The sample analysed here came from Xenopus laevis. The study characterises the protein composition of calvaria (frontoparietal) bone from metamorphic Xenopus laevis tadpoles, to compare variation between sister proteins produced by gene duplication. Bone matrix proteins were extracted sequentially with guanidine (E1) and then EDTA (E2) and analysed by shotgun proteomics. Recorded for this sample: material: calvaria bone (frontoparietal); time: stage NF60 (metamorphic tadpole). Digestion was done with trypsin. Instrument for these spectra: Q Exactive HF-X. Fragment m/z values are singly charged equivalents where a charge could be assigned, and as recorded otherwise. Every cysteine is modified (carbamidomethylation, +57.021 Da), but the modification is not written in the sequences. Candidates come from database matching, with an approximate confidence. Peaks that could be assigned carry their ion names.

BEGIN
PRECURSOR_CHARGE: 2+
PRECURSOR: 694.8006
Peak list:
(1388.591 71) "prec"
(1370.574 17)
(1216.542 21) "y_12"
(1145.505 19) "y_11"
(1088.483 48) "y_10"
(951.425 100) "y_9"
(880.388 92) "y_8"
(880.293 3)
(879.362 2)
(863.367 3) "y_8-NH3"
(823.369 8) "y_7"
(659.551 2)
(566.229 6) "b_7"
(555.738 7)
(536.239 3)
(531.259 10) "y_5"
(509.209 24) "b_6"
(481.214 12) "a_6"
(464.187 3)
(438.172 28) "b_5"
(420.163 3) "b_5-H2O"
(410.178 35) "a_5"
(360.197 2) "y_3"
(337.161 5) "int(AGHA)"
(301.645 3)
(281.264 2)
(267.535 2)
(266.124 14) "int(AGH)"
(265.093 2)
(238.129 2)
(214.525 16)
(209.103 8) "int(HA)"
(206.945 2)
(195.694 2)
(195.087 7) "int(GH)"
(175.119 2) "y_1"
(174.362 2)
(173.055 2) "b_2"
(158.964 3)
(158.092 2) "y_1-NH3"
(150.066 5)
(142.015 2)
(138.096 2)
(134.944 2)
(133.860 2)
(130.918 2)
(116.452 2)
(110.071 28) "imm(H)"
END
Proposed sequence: GDAGHAGEYGNQGR (0.99)
Chemical formula: C55H81N21O22; Theoretical neutral mass: 1387.5865 Da; Share of listed intensity explained: 86%; Protein: Collagen type I alpha 2 L homeolog isoform X1 (col1a2.L, A0A1L8FVR5); Protein positions: 653-666; Neutral mass: 1387.587 Da